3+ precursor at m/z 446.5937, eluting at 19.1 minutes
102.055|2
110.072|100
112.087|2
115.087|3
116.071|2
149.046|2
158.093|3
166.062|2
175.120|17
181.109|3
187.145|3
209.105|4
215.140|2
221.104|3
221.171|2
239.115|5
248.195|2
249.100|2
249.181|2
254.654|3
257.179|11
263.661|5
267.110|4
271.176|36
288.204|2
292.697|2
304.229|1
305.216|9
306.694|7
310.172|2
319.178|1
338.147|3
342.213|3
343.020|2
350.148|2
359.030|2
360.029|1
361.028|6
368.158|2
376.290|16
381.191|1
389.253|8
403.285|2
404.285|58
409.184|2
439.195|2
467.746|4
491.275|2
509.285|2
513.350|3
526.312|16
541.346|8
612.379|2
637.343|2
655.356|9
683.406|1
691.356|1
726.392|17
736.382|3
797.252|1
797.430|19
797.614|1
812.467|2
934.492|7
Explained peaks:
y1 +R: 175.120
y2 +L: 288.204
y3 +T: 389.253
y4 +H: 526.312
y4²⁺: 263.661
y5 +E: 655.356
y6 +A: 726.392
y7 +A: 797.430
y8 +H: 934.492
y8²⁺: 467.746
b1 +(tmtpro)-V: 404.285
b2 +H: 541.346
b2²⁺: 271.176
b3 +A: 612.379
b3²⁺: 306.694
b4²⁺ +A: 342.213
b5 +E: 812.467
y1-NH3: 158.093
y4-NH3: 509.285
y4-H2O²⁺: 254.654
y5-H2O: 637.343
y5-H2O²⁺: 319.178
a1: 376.290
a2: 513.350
int. HA-CO: 181.109
int. TL-CO: 187.145
int. HA: 209.105
int. TL: 215.140
int. HT-H2O: 221.104
int. HT: 239.115
int. EH-H2O: 249.100
int. EH: 267.110
int. AEH: 338.147
int. EHT-H2O: 350.148
int. EHT: 368.158
int. HAAE: 409.184
int. AEHT: 439.195
imm E: 102.055
imm H: 110.072
imm R-NH3: 112.087
intact tag: 305.216
Interpretation: (tmtpro)-VHAAEHTLR (0.99)
Modified residues: a TMTpro tag on the N-terminus
Elemental formula: C52[13C]7H97N17[15N]2O16
Theoretical neutral mass: 1336.7536 Da
Error: +4.2 ppm
Bond coverage: 8 of 8
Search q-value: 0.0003
Precursor neutral mass: 1336.759 Da

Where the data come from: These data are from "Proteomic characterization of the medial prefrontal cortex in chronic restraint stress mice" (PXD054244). The biological source of the sample is Mus musculus. Sample conditions: material: medial prefrontal cortex. Enzymatic digestion was performed using trypsin. For these measurements the instrument was Orbitrap Fusion Lumos.